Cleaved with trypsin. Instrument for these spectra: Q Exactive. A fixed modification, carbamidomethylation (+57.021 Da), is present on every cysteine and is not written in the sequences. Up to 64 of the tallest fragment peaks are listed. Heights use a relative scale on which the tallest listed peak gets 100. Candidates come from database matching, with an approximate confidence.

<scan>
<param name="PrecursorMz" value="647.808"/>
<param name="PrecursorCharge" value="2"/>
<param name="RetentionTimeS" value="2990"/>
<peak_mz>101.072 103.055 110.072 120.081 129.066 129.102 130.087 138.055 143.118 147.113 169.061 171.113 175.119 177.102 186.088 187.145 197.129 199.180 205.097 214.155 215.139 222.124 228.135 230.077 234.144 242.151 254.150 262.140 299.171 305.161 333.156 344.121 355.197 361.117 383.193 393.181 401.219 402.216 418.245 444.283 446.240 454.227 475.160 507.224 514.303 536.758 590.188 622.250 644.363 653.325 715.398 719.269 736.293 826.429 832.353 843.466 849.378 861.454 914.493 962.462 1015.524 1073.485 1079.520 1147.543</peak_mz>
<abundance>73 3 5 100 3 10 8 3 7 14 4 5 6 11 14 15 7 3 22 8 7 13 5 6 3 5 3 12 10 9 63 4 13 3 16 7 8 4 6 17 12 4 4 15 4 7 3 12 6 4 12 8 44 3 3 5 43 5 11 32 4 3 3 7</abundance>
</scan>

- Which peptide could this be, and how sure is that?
  FGQLINDNMDK
P(correct): 99%
Could also be: nothing close

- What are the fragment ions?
  147.11: y1, 262.14: y2, 393.18: y3, 507.22: y4, 622.25: y5, 736.29: y6, 849.38: y7, 962.46: y8, 1147.54: y10, 205.10: b2, 333.16: b3, 446.24: b4, 129.10: y1-H2O, 130.09: y1-NH3, 719.27: y6-NH3, 832.35: y7-NH3, 1073.49: y9-NH3, 536.76: y9-H2O(2+), 177.10: a2, 305.16: a3, 418.25: a4, 186.09: internal GQ, 214.16: internal QL-CO, 228.14: internal IN, 230.08: internal ND, 242.15: internal QL, 299.17: internal GQL, 344.12: internal NDN, 361.12: internal DNM, 475.16: internal NDNM, 101.07: Imm-Q, 120.08: Imm-F